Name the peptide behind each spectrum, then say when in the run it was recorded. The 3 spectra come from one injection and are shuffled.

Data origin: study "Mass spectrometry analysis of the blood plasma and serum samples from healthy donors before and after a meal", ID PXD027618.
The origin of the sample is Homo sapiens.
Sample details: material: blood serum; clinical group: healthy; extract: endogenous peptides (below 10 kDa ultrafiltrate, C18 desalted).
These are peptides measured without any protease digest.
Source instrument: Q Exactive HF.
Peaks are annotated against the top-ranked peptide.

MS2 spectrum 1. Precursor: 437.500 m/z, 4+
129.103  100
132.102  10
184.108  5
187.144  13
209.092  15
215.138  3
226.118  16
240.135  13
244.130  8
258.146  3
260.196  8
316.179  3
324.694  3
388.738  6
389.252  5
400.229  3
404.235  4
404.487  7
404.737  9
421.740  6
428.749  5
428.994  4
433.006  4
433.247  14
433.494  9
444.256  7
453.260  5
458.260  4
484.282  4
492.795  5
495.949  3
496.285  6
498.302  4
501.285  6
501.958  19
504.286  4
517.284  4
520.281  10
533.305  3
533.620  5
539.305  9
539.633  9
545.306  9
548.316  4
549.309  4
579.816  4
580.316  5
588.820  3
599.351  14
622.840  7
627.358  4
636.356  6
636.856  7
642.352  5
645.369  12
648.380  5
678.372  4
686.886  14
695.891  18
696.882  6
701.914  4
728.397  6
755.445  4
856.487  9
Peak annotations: {"y1": 132.102, "b2-H2O": 226.118, "b2": 244.130, "y2": 260.196, "y5-NH3(2+)": 316.179, "y5(2+)": 324.694, "y6(2+)": 388.738, "b7(2+)": 421.740, "p-NH3(4+)": 433.247, "p-NH3(4+) M+1": 433.494, "y7-H2O(2+)": 444.256, "y7(2+)": 453.260, "b4": 458.260, "internal-LLRD": 498.302, "y12(3+)": 501.958, "internal-EKKM": 517.284, "y4": 520.281, "b13(3+)": 539.305, "y9-H2O(2+)": 579.816, "y9-NH3(2+)": 580.316, "y9(2+)": 588.820, "y10-H2O(2+)": 636.356, "y10-NH3(2+)": 636.856, "y10(2+)": 645.369, "y5": 648.380, "y11(2+)": 701.914}
Peptide call: DKTLLRDEKKMEKL [very strong, 99%]
Retention time: 20.9 min

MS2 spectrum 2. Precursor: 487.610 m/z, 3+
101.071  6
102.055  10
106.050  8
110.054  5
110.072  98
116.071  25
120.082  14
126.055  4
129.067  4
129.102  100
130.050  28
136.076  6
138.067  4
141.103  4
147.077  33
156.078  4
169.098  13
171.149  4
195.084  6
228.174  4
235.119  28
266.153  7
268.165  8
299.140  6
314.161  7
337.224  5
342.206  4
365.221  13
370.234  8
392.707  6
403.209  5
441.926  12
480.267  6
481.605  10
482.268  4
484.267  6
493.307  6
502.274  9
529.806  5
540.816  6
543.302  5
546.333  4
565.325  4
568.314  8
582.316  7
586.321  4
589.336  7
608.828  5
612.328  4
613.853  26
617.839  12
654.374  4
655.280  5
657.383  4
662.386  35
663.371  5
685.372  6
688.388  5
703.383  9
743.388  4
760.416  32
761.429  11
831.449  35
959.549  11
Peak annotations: {"imm Q": 101.071, "imm H": 110.072, "y1-H2O": 129.067, "y1-NH3": 130.050, "internal-PA-CO": 141.103, "y1": 147.077, "internal-PA": 169.098, "b2": 235.119, "internal-PAV": 268.165, "b3-H2O": 314.161, "y3-NH3": 342.206, "internal-PPAV": 365.221, "b4": 403.209, "y13(3+)": 441.926, "y9(2+)": 480.267, "p-H2O(3+)": 481.605, "b5-H2O": 484.267, "b5": 502.274, "y10(2+)": 529.806, "y11(2+)": 565.325, "y12(2+)": 613.853, "y13(2+)": 662.386, "y6": 703.383, "y7-NH3": 743.388, "y7": 760.416, "y8": 831.449, "y9": 959.549}
Peptide call: HPPAVKAGGMRIVQ [very strong, 99%]
Retention time: 20.2 min

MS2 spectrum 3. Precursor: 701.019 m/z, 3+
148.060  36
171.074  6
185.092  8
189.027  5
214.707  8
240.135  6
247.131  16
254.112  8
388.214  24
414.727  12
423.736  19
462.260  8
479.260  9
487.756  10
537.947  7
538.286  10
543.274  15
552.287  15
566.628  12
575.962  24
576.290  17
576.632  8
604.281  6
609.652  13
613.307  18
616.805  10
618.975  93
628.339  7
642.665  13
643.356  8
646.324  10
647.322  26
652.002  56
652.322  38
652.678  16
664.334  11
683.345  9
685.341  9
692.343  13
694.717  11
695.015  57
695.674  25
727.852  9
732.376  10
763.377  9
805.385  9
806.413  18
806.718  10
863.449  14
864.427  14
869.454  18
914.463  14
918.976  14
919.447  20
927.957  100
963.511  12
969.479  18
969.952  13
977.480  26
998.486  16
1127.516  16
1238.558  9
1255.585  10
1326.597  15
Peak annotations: {"y1": 148.060, "y2": 247.131, "b6(2+)": 388.214, "b7-H2O(2+)": 414.727, "b7(2+)": 423.736, "b8(2+)": 487.756, "b9-H2O(2+)": 543.274, "b9(2+)": 552.287, "y5": 576.290, "b10(2+)": 616.805, "b5": 647.322, "b11(2+)": 685.341, "p-H2O(3+)": 695.015, "y12(2+)": 727.852, "y6": 732.376, "b12(2+)": 763.377, "b13-NH3(2+)": 805.385, "b14(2+)": 863.449, "y7": 869.454, "b15-H2O(2+)": 918.976, "b15-NH3(2+)": 919.447, "b15(2+)": 927.957, "b16(2+)": 977.480, "y8": 998.486, "y9": 1127.516, "y10-NH3": 1238.558, "y10": 1255.585}
Peptide call: [Gln->pyro-Glu]-QERLHKAQEEHRTVEVE [very strong, 99%]
Retention time: 17.9 min